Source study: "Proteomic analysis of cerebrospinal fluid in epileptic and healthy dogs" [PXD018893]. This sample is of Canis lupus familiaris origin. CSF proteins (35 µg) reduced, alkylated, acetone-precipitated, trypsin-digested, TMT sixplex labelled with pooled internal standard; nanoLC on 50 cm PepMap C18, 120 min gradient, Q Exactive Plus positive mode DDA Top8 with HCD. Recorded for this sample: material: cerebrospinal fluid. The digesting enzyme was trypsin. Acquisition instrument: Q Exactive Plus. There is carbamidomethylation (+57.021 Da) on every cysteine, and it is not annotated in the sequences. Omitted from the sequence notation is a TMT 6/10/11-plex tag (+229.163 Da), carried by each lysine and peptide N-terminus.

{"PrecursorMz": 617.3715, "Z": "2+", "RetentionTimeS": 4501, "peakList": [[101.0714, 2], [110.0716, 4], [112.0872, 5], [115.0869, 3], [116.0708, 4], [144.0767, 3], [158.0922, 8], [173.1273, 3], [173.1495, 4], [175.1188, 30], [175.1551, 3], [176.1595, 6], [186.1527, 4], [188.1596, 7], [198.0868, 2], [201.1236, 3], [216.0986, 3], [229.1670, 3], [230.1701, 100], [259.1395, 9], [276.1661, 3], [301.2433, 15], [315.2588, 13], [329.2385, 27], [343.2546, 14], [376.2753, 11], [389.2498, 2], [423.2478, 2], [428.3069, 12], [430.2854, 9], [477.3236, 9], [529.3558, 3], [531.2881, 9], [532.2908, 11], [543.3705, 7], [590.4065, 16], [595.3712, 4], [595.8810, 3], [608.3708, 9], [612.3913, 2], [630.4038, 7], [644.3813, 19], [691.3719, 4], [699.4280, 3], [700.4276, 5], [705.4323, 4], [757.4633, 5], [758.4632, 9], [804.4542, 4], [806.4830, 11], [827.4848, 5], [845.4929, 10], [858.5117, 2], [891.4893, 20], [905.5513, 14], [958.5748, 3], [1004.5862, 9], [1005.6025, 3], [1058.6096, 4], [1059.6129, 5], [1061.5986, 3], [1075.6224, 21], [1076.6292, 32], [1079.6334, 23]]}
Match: ISLSQSLTR (secure, 99%)
Chemical formula: C50[13C]4H97N14[15N]O17
Calculated mass: 1232.7291 Da
Mass error: -0.6 ppm
Share of listed intensity explained: 45%
Cleavages seen: 8 of 8
Protein match: Complement C3 (C3, A0A8C0NYP3)
Position in protein: 331-339
Taxon: Canis lupus
Neutral mass: 1232.728 Da
Ion assignments: 175.1188 -> y1, 276.1661 -> y2, 389.2498 -> y3, 691.3719 -> y6, 804.4542 -> y7, 891.4893 -> y8, 343.2546 -> b1, 430.2854 -> b2, 543.3705 -> b3, 630.4038 -> b4, 758.4632 -> b5, 845.4929 -> b6, 958.5748 -> b7, 158.0922 -> y1-NH3, 259.1395 -> y2-NH3, 612.3913 -> b4-H2O, 827.4848 -> b6-H2O, 315.2588 -> a1, 608.3708 -> precursor-H2O^2, 101.0714 -> imm(Q), 112.0872 -> imm(R-NH3), 230.1701 -> tag ion
Probably mixed in: VVTDLTK (2+, m/z 617.39): 376.2753 -> y1, 428.3069 -> b2, 477.3236 -> y2, 529.3558 -> b3, 590.4065 -> y3, 644.3813 -> b4, 705.4323 -> y4, 757.4633 -> b5, 806.4830 -> y5, 858.5117 -> b6, 905.5513 -> y6